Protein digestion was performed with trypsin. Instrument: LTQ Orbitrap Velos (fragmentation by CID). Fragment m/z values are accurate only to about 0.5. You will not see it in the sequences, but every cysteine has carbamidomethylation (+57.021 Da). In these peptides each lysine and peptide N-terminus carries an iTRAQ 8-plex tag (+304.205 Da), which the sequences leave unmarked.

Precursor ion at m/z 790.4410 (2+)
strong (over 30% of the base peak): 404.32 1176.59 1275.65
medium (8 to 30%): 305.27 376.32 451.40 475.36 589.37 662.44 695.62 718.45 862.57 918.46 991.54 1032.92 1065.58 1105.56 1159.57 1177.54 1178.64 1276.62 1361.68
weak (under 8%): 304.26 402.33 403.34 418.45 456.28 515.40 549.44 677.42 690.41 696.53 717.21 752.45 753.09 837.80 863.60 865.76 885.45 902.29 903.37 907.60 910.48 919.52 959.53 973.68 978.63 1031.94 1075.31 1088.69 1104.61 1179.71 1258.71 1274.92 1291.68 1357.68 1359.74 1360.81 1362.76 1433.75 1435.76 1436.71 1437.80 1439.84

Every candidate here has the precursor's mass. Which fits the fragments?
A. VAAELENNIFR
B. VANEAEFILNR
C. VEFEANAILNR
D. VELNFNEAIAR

Option: B; peptide: VANEAEFILNR. Ion types: b and y; matched: 7 for A, 15 for B, 7 for C and 3 for D.

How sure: secure
Marked peaks: 376.32 is a1, 402.33 is y3, 404.32 is b1, 475.36 is b2, 515.40 is y4, 589.37 is b3, 662.44 is y5, 690.41 is a4, 718.45 is b4, 862.57 is y7, 863.60 is y7 M+1, 918.46 is b6, 919.52 is b6 M+1, 991.54 is y8, 1065.58 is b7, 1105.56 is y9, 1159.57 is y10-NH3, 1176.59 is y10, 1177.54 is y10 M+1, 1291.68 is b9